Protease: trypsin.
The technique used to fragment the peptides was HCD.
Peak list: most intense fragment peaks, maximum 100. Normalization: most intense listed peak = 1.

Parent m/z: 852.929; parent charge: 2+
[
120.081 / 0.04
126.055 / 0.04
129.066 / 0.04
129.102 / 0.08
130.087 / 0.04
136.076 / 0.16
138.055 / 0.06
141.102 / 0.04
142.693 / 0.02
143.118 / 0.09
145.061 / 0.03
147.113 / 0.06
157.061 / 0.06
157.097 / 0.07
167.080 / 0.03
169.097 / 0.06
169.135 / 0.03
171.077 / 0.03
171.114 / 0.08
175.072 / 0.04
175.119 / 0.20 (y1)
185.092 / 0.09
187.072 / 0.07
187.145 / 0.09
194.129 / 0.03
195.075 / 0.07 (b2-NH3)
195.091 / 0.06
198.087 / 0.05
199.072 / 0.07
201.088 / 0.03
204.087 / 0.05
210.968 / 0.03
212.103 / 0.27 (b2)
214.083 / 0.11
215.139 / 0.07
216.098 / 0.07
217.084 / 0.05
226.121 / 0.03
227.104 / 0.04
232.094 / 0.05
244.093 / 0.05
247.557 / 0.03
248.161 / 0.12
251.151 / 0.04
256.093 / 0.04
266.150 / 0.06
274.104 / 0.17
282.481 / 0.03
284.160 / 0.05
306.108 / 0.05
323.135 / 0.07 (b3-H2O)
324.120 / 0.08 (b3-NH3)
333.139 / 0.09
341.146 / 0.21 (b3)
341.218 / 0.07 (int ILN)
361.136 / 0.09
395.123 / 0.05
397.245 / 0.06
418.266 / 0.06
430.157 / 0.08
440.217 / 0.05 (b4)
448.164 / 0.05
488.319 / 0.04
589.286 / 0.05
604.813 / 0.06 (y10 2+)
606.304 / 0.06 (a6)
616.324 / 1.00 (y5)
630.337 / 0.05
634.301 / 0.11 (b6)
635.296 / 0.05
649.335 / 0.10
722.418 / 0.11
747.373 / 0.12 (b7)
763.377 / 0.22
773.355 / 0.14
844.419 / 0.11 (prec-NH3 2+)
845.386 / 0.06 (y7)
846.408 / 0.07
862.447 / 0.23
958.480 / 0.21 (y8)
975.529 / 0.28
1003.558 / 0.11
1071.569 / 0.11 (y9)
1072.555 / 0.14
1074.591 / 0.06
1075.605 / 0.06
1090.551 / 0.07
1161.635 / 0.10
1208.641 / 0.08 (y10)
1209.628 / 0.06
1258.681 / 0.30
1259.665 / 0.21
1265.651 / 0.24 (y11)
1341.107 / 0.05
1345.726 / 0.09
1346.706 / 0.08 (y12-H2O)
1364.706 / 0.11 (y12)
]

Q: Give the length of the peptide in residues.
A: 15 amino acid residues.

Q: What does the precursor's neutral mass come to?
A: 1703.843 Da, i.e. (m/z − 1.00728) × 2.

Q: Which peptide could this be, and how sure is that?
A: NPEVGHILNDPNVMR
Reliability: firm

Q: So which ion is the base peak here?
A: The m/z 616.324 peak is y5, meaning the last 5 residues (PNVMR), charge 1+.

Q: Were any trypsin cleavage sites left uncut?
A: None were missed.